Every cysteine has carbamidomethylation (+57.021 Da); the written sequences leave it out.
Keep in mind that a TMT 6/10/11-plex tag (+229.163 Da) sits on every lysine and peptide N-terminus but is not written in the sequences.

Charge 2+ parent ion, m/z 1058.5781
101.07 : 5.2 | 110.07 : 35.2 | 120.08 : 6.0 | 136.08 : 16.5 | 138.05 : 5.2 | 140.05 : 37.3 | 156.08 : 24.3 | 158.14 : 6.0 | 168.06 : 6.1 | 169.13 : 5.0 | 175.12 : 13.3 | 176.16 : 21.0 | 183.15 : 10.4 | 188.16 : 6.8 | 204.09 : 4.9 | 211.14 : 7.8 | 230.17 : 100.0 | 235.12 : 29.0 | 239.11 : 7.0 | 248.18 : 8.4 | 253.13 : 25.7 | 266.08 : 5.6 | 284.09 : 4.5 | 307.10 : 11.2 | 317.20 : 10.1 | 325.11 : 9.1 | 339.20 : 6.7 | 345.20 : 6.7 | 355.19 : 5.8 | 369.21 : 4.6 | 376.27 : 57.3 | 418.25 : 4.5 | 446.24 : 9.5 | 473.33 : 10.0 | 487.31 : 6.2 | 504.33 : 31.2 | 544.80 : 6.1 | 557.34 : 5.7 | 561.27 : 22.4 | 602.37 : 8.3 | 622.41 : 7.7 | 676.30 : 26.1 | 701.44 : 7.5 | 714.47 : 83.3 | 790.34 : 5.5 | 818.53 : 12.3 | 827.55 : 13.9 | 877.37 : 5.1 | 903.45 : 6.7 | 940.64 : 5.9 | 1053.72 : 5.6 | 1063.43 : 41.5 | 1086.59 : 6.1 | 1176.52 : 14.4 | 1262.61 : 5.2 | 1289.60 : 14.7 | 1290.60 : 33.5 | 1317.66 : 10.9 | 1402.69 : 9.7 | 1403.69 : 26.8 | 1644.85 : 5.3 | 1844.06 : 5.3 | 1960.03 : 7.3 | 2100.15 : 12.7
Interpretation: SEDDNSADLLLPIQK, 0.99
Formula: C86[13C]8H156N20[15N]2O32; Calculated mass: 2115.1465 Da; Precursor mass error: -2.3 ppm; Matched intensity: 49%; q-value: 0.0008; Source protein: Oxysterol-binding protein (NEMVEDRAFT_v1g213187, A7SJE8); Residues the ladder does not order: A7-D8, P12-I13
Marked peaks:
376.27,y1
504.33,y2
714.47,y4
827.55,y5
940.64,y6
1053.72,y7
317.20,b1
446.24,b2
561.27,b3
676.30,b4
790.34,b5
877.37,b6
1063.43,b8
1176.52,b9
1289.60,b10
1402.69,b11
487.31,y2-NH3
418.25,a2
339.20,PIQ internal
101.07,imm. Q
230.17,intact tag

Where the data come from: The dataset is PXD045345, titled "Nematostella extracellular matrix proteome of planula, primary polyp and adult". Material from Nematostella vectensis was analysed. The digest was prepared with trypsin. Acquired on Q Exactive.